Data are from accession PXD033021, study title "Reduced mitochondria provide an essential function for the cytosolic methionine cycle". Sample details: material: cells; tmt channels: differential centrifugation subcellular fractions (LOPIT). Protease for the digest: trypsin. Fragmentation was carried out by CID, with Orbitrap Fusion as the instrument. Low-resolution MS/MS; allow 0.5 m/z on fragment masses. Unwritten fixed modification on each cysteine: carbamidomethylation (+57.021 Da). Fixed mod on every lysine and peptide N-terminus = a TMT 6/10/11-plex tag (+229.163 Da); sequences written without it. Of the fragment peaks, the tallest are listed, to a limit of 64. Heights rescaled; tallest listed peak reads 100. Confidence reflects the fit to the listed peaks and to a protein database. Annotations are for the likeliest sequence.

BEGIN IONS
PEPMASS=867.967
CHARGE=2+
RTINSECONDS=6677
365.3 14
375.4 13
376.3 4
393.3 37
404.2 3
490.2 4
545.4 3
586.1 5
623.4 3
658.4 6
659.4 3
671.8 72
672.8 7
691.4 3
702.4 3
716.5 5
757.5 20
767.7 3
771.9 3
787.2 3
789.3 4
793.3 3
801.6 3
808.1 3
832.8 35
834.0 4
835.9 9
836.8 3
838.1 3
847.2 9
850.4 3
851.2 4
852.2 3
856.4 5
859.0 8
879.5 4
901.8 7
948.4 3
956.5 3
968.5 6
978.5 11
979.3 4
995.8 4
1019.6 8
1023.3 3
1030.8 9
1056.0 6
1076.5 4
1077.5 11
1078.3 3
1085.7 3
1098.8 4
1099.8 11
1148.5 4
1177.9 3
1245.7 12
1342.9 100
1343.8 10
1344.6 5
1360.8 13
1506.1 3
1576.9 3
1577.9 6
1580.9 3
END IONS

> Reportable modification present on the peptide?
No, none.

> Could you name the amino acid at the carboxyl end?
Arginine, written R.

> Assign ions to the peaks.
375.4 is y(3) +LSR, 757.5 is y(7), 1019.6 is y(9) +YV, 623.4 is y(11)^2+ +PE, 1342.9 is y(12) +P, 671.8 is y(12)^2+, 393.3 is b(1) +Y, 716.5 is b(4) +PPE, 879.5 is b(5) +Y, 978.5 is b(6) +V, 1360.8 is b(10), 365.3 is a(1), 1245.7 is y(11) or b(9), 859.0 is precursor-H2O^2+, 376.3 is y(3) iso1, 1343.8 is y(12) iso1

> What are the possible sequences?
- YPPEYVPAVDLSR 0.99

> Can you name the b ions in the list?
b1, b4, b5, b6 and b10.

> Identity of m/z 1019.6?
The signal at m/z 1019.6 corresponds to y(9), namely the last 9 residues (YVPAVDLSR), charge 1+.